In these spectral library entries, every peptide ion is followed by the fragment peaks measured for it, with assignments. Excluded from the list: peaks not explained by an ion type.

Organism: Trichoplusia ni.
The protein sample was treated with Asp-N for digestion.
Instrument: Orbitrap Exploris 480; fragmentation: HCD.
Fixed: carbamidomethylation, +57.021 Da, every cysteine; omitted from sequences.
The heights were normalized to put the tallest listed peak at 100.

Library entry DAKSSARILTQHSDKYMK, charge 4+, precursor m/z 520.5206
'129.10': 100 (y1-H2O)
'130.09': 20 (y1-NH3)
'136.08': 9 (imm Y)
'147.11': 17 (y1)
'159.08': 29 (a2)
'187.07': 7 (b2)
'278.15': 6 (y2)
'441.22': 5 (y3)
'445.71': 3 (y7-H2O^2)
'454.72': 5 (y7^2)
'491.77': 7 (y17^4)
'492.02': 13 (y17^4+i)
'494.23': 3 (internal SDKY)
'516.02': 11 (prec-H2O^4)
'516.27': 12 (prec-NH3^4)
'516.52': 11 (prec-NH3^4+i)
'546.96': 8 (b15^3)
'569.31': 4 (y4)
'588.97': 26 (y15^3)
'631.67': 12 (y16^3)
'684.34': 4 (y5)
'771.37': 11 (y6)
'873.95': 8 (y15-H2O^2)
'882.96': 5 (y15^2)
'908.43': 4 (y7)
Match confidence: near certain